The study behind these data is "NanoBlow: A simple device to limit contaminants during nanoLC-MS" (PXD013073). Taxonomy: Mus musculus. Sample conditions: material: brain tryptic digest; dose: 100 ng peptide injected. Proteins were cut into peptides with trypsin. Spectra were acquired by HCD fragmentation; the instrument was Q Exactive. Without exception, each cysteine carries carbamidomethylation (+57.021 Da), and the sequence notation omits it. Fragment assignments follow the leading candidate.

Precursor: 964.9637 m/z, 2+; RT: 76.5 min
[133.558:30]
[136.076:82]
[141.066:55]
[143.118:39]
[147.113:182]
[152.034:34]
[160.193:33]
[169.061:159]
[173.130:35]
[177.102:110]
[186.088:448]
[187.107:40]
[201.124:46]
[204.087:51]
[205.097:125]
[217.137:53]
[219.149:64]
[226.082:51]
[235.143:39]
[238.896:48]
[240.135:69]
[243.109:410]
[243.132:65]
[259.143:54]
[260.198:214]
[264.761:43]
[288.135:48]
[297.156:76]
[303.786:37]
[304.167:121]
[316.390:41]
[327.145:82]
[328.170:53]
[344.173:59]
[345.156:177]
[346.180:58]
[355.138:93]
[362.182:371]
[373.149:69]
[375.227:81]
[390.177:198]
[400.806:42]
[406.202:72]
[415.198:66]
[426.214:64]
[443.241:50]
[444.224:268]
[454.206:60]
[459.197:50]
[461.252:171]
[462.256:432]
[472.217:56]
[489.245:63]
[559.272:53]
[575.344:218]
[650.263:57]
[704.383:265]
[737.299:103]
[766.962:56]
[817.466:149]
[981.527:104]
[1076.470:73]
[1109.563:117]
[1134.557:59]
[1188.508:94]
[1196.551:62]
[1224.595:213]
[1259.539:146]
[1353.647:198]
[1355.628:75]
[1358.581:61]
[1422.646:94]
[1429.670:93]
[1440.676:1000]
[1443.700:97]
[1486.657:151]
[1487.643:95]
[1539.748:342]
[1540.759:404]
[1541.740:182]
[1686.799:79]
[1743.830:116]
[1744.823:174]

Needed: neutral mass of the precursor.
Using (m/z − 1.00728) × 2, the mass is 1927.913 Da.

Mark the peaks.
147.11 is y1 +K, 260.20 is y2 +I, 375.23 is y3 +D, 462.26 is y4 +S, 575.34 is y5 +I, 704.38 is y6 +E, 817.47 is y7 +L, 1109.56 is y9 +EY, 1224.60 is y10 +D, 1353.65 is y11 +E, 1440.68 is y12 +S, 1539.75 is y13 +V, 1686.80 is y14 +F, 1743.83 is y15 +G, 186.09 is b2 +GQ, 243.11 is b3 +G, 390.18 is b4 +F, 489.25 is b5 +V, 1422.65 is y12-H2O, 169.06 is b2-NH3, 226.08 is b3-NH3, 373.15 is b4-NH3, 472.22 is b5-NH3, 362.18 is a4, 461.25 is a5, 173.13 is int IS-CO, 177.10 is int GF-CO, 187.11 is int VS, 201.12 is int IS, 205.10 is int GF, 243.13 is int LE, 304.17 is int GFV, 136.08 is immonium Y, 1540.76 is y13 13C, 1744.82 is y15 13C

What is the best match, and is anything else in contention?
1. GQGFVSEDEYLEISDIK (0.99)

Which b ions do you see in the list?
b2, b3, b4 and b5.

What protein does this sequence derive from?
Opioid binding protein/cell adhesion molecule-like (Opcml, G5E8G3), residues 177 to 193.

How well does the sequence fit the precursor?
The calculated m/z is 964.9598, so the error is +4.0 ppm.

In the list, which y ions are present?
y1, y2, y3, y4, y5, y6, y7, y9, y10, y11, y12, y13, y14 and y15.